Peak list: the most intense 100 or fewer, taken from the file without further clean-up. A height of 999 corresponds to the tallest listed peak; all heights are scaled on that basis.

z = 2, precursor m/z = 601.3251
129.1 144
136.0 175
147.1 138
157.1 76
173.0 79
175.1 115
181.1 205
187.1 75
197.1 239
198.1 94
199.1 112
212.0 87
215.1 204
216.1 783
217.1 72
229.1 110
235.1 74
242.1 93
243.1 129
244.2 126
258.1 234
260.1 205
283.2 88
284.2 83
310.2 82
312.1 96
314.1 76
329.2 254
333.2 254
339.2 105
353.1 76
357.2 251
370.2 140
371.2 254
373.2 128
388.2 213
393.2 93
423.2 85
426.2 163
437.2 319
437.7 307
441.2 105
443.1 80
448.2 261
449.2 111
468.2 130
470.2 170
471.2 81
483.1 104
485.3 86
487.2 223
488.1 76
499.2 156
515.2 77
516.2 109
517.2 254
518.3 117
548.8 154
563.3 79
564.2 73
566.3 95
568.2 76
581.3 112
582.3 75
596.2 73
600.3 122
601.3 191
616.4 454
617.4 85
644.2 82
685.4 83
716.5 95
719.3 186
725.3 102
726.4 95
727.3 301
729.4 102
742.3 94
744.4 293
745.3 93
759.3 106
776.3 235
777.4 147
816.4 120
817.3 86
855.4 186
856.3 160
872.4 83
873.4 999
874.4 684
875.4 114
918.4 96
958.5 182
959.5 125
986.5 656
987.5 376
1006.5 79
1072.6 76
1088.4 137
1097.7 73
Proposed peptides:
1. SQLEQVEQLK | 99%
Modifications: none; Chemical formula: C51H88N14O19; Monoisotopic mass: 1200.6350 Da; Error: +0.5 ppm; Share of listed intensity explained: 43%; Cleavages seen: 8 of 9; Order not fixed by the main ion series: S1-Q2
Fragment ions: 147.1 y(1); 260.1 y(2); 388.2 y(3); 517.2 y(4); 616.4 y(5); 744.4 y(6); 873.4 y(7); 437.2 y(7)^2; 986.5 y(8); 216.1 b(2); 329.2 b(3); 685.4 b(6); 129.1 y(1)-H2O; 243.1 y(2)-NH3; 371.2 y(3)-NH3; 855.4 y(7)-H2O; 1097.7 y(9)-NH3; 199.1 b(2)-NH3; 312.1 b(3)-NH3; 441.2 b(4)-NH3; 568.2 b(5)-H2O; 518.3 y(4) isotope; 617.4 y(5) isotope; 745.3 y(6) isotope; 874.4 y(7) isotope; 987.5 y(8) isotope

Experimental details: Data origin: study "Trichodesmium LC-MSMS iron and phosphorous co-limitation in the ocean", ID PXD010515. Sample source (organism): Trichodesmium erythraeum IMS101. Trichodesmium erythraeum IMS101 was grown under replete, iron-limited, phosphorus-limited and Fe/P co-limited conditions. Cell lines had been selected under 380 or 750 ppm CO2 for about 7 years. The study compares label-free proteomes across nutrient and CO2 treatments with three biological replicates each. Conditions of this sample: strain: IMS101. The digestion used trypsin. Note that the instrument was Orbitrap Fusion. Expect fragment mass errors of up to 0.5 m/z.